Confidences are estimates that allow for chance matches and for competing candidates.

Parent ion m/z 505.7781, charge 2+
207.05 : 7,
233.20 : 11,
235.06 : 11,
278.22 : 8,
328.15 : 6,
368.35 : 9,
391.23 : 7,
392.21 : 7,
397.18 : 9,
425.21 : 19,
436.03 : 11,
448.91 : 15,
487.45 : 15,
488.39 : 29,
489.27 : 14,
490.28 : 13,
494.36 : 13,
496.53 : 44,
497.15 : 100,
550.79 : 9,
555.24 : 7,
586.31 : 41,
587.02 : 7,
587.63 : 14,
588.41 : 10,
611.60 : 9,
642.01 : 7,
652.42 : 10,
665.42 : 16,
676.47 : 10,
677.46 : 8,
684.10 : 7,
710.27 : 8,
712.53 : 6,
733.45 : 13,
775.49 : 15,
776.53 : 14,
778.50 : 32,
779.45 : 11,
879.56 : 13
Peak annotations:
  233.20 b2
  497.15 precursor-H2O^2
  676.47 b6
  778.50 y7
  779.45 y7 isotope
  879.56 y8
Shortlist:
* MTTDINALK[Label:2H(4)] (prob. 0.99)
Modified residues: a SILAC label on K9
Elemental formula: C42H71[2H]4N11O15S
Share of listed intensity explained: 29%
Bond coverage: 3 of 8
Measured neutral mass: 1009.542 Da

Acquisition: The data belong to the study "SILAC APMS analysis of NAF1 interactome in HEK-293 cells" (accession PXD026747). This sample is of Homo sapiens origin. Sample conditions: strain: Flp-In T-REx 293; material: cells; time: 3 h induction. Proteolytic enzyme: trypsin. Spectra from LTQ Orbitrap Elite. Fragment masses are of low resolution, good to about 0.5 m/z.